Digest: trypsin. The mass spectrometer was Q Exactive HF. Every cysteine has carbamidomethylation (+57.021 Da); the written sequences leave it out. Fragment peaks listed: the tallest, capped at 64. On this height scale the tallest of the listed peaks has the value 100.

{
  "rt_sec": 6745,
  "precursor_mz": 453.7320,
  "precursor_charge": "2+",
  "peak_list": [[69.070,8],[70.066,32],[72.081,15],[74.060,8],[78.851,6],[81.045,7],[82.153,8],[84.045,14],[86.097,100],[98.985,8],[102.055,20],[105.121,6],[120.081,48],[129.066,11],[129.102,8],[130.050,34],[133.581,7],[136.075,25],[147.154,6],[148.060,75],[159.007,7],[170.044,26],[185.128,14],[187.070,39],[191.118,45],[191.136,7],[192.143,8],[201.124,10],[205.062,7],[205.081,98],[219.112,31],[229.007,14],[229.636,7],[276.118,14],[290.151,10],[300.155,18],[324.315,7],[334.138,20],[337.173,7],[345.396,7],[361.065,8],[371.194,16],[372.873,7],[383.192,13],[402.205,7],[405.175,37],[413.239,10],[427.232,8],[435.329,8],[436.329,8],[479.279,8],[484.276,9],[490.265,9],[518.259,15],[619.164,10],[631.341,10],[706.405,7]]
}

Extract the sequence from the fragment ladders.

Neutral mass 905.449 Da (precursor m/z 453.7320, 2+).

y ladder, starting at 19.018 for water plus a proton, read from the C-terminus:
y1 148.060: +129.042 = E
y2 205.081: +57.021 = G
y3 276.118: +71.037 = A
From the last y ion to the intact peptide (MH+): 630.34 = a gap, left open

The b series goes from the N-terminus, and its starting value is a proton (1.007):
b2 219.112: +218.105 = perhaps A + F (order unknown)
b3 290.151: +71.039 = A
b4 405.175: +115.024 = D
b5 518.259: +113.084 = L/I
b6 631.341: +113.082 = L/I
End of the b ladder to MH+ - H2O: 257.11 = perhaps A + W, or E + Q (order unknown)

That gives <218.105>ADLLAGE; these steps do not settle the rest. Any L could be I.

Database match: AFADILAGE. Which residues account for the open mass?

218.105 Da is AF, whose residues add up to 218.106.
Calculated mass 905.449 Da; observed 905.449 Da.

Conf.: very high, 99%
Assigned peaks: y1+ = 148.060 | y2+ = 205.081 | y3+ = 276.118 | b2+ = 219.112 | b3+ = 290.151 | b4+ = 405.175 | b5+ = 518.259 | b6+ = 631.341 | y1-H2O+ = 130.050 | y2-H2O+ = 187.070 | y4-H2O+ = 371.194 | y5-H2O+ = 484.276 | a2+ = 191.118 | a5+ = 490.265 | internal AG = 129.066 | internal LA = 185.128 | internal ADI = 300.155 | internal FAD = 334.138 | internal ADIL = 413.239 | immonium E-H2O = 84.045 | immonium L/I = 86.097 | immonium E = 102.055 | immonium F = 120.081